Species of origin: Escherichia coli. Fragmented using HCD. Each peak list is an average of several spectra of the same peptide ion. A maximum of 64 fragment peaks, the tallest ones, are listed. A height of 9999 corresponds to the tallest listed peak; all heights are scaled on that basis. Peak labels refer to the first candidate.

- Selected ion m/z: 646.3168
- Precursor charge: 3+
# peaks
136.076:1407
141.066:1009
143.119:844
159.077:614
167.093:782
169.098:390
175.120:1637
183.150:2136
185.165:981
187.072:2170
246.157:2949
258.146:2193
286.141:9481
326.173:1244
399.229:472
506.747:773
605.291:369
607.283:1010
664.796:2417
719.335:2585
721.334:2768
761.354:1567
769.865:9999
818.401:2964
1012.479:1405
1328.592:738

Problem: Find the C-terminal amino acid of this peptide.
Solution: Arginine, symbol R.

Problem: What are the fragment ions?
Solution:
769.865  y13^2+
286.141  b3
818.401  y7
246.157  y2
721.334  y12^2+
719.335  y6
664.796  y11^2+
258.146  a3
187.072  b2
175.120  y1
761.354  y13-17^2+
1012.479  y8
326.173  PLD internal
607.283  y10^2+
506.747  y8^2+
1328.592  y11
159.077  a2
399.229  b4
605.291  y5

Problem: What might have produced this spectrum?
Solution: ADVLPLDSNH(+57.02)VNTEEAR
ID confidence: 0.99

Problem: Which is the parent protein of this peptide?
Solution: Aspartate--tRNA ligase (aspS, P21889), residues 105 to 121.

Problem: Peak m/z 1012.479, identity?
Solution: m/z 1012.479 corresponds to y8, i.e. the last 8 residues (HVNTEEAR), charge 1+.

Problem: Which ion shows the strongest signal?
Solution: Peak m/z 769.865 -> y13^2+: the last 13 residues (PLDSNHVNTEEAR), charge 2+.